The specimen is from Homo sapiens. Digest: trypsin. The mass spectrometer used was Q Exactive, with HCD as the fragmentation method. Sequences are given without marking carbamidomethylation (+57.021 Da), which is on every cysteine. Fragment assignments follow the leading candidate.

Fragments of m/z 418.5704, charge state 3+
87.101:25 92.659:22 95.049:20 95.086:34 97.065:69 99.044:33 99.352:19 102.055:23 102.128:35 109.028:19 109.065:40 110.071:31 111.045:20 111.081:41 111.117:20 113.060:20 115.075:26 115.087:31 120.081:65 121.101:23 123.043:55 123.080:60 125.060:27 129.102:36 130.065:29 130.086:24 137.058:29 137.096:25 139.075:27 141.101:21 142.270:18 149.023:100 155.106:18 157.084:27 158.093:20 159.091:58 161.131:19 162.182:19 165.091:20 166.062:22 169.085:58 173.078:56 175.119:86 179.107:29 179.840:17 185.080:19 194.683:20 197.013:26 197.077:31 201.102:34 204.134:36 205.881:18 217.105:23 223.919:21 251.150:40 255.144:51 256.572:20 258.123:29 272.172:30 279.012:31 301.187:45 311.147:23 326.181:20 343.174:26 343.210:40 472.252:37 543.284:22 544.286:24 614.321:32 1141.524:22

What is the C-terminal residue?
R, arginine.

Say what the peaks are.
175.119 is y1 +R, 272.172 is y2 +P, 343.210 is y3 +A, 472.252 is y4 +E, 543.284 is y5 +A, 614.321 is y6 +A, 258.123 is b2 +WA, 158.093 is y1-NH3, 255.144 is y2-NH3, 326.181 is y3-NH3, 102.055 is immonium E, 159.091 is immonium W

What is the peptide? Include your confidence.
WALGVIAAEAPR (confidence 0.99)

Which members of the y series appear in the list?
y1, y2, y3, y4, y5 and y6.

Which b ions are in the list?
b2.

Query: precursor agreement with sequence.
Since the calculated m/z is 418.5715, the error works out to -2.7 ppm.

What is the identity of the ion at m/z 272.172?
Peak m/z 272.172 -> y2: the last 2 residues (PR), charge 1+.